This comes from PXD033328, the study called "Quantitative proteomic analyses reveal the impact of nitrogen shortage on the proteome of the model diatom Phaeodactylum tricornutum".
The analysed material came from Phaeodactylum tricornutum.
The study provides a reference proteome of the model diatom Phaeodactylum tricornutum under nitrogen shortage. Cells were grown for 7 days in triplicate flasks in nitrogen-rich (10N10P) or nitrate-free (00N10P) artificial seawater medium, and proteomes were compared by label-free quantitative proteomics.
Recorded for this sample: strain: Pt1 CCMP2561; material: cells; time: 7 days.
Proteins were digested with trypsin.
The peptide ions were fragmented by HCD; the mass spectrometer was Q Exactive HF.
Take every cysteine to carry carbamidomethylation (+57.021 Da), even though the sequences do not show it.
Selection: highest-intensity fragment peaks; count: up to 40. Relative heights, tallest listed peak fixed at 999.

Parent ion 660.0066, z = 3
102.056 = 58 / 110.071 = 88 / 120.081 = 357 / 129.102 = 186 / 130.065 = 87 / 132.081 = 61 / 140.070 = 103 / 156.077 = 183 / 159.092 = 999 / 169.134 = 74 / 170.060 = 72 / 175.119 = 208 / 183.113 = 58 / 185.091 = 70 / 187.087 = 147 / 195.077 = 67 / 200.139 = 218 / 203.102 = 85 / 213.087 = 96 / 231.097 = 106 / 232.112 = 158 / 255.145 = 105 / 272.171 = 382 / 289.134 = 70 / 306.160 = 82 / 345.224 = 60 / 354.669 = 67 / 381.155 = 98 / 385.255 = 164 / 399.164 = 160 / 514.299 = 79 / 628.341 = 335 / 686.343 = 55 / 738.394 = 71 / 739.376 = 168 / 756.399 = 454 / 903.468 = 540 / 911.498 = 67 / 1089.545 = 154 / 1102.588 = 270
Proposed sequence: NLNDSGFKPGEEFVVAVR
P(correct): 60%
Precursor neutral mass: 1976.998 Da
Peak identities: immonium E (102.06), immonium F (120.08), y1 (175.12), a2 (200.14), y3 (345.22), y10 (1102.59)
Probable co-eluting peptide: ETWFQNELPR, 2+, precursor 660.32. Ions: b2 (231.10), y2 (272.17), y3 (385.26), y4 (514.30), y5 (628.34), y6 (756.40), y7 (903.47), y8 (1089.55)